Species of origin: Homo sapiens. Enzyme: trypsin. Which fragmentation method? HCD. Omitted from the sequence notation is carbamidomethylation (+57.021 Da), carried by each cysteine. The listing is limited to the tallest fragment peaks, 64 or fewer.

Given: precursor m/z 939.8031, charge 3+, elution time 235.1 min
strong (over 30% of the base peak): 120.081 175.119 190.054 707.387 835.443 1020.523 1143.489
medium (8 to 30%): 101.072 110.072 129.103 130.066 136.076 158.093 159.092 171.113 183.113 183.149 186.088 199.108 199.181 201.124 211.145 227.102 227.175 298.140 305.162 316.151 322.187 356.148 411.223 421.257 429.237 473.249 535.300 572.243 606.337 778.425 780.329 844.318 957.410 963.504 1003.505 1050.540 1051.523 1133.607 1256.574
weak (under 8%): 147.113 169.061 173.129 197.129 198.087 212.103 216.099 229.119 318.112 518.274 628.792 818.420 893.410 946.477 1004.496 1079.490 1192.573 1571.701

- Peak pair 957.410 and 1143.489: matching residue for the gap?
  With a residue mass of 186.079, tryptophan (W) matches the gap of 186.079.

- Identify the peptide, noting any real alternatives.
  [Acetyl]-M[Oxidation]QSTSNHLWLLSDILGQGATANVFR (99%)

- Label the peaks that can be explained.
  175.119 y1, 322.187 y2, 421.257 y3, 535.300 y4, 606.337 y5, 707.387 y6, 778.425 y7, 835.443 y8, 963.504 y9, 1020.523 y10, 1133.607 y11, 190.054 b1, 318.112 b2, 957.410 b8, 1143.489 b9, 572.243 b9++, 1256.574 b10, 628.792 b10++, 158.093 y1-NH3, 305.162 y2-NH3, 518.274 y4-NH3, 818.420 y8-NH3, 946.477 y9-NH3, 473.249 y9-H2O++, 1003.505 y10-NH3, 780.329 b7-CH4SO, 893.410 b8-CH4SO, 1079.490 b9-CH4SO, 1192.573 b10-CH4SO, 171.113 internal LG, 173.129 internal LS-CO, 183.113 internal LS-H2O, 186.088 internal GQ, 198.087 internal QS-H2O, 199.181 internal LL-CO, 201.124 internal LS, 216.099 internal QS, 227.175 internal LL, 229.119 internal DI, 298.140 internal LSD-H2O, 316.151 internal LSD, 429.237 internal LLSD, 101.072 imm Q, 110.072 imm H, 120.081 imm F, 159.092 imm W

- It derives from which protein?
  Serine/threonine-protein kinase TBK1 (TBK1, Q9UHD2), residues 1 to 25.